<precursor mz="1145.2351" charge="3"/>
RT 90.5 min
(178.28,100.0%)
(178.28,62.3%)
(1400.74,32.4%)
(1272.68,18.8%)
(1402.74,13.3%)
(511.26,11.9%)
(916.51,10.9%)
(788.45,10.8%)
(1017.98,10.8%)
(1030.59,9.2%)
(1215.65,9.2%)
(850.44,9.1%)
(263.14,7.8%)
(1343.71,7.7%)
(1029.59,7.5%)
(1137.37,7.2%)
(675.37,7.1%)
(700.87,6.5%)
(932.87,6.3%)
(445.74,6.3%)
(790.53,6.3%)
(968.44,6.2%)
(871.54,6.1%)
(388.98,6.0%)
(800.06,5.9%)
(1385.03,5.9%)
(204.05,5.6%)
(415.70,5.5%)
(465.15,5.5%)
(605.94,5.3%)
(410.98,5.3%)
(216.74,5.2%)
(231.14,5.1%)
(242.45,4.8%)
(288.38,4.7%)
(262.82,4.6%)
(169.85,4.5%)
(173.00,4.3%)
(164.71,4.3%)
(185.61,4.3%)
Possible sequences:
  YVFTPEIFM[+15.9949]YLEEQQVGAGGEIQLTDAIQK, probability 90%
PTMs: oxidation on M9
Molecular formula: C156H237N35O50S
Monoisotopic mass: 3432.6799 Da
Explained intensity: 32%
Backbone bonds with an ion: 11 of 29
Stretches of unproven order: Y1-V2, F3-T4, P5-I7, F8-V16, G20-E21, T25-K30
Explained peaks:
m/z 1400.74: y14
m/z 1272.68: y12
m/z 511.26: b4
m/z 916.51: y8
m/z 788.45: y7
m/z 1030.59: y9 isotope
m/z 1215.65: y11
m/z 850.44: b7
m/z 263.14: b2
m/z 1343.71: y13
m/z 1029.59: y9
m/z 675.37: y6
m/z 700.87: y14++

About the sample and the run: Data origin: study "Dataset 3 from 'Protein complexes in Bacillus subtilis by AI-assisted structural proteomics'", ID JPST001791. Sampled organism(s): Bacillus subtilis subsp. subtilis str. 168. Conditions of this sample: strain: 168; material: cells, soluble proteome; treatment: in-cell crosslinking with DSSO; extract: crosslinked peptides enriched by cation exchange and size exclusion chromatography. The digesting enzyme was trypsin. Instrument | Orbitrap Fusion Lumos.